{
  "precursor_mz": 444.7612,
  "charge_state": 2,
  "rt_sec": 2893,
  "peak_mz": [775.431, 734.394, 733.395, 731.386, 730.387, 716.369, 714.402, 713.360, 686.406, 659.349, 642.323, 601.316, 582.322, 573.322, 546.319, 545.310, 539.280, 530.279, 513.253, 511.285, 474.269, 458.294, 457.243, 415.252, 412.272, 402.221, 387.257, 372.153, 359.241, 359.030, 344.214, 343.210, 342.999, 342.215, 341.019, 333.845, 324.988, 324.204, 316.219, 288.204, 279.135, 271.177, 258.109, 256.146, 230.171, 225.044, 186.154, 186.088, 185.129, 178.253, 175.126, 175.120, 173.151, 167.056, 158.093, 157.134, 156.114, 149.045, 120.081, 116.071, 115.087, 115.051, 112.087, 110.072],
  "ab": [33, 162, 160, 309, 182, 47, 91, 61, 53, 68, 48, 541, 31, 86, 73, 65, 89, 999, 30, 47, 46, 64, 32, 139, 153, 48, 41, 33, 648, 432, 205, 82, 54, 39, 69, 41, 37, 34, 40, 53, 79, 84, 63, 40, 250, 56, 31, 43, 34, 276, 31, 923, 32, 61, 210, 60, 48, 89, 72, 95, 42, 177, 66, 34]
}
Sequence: (tmt)-GGADAIR, probability 50%; else (tmt)-GGADIAR, probability 20%
The peaks leave doubt about the order of one residue pair.
Precursor neutral mass: 887.508 Da
Interpreted peaks for the leading candidate: 112.09 -> imm R-NH3, 157.13 -> internal AI-CO, 158.09 -> y1-NH3, 175.12 -> y1, 185.13 -> internal AI, 230.17 -> tag ion, 258.11 -> internal ADA, 271.18 -> y2-NH3, 288.20 -> y2, 316.22 -> a2, 342.22 -> y3-NH3, 344.21 -> b2, 359.24 -> y3, 387.26 -> a3, 415.25 -> b3, 457.24 -> y4-NH3, 474.27 -> y4, 530.28 -> b4, 545.31 -> y5, 573.32 -> a5, 601.32 -> b5, 686.41 -> a6, 714.40 -> b6

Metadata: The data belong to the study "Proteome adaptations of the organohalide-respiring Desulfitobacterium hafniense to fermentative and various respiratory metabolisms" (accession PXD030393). Organism: Desulfitobacterium hafniense DCB-2. Recorded for this sample: strain: DCB-2; material: cells; extract: OFF-Gel peptide fraction; fraction: 03. Protease: trypsin. The instrument in this experiment was Orbitrap Fusion Lumos; ions were fragmented by HCD.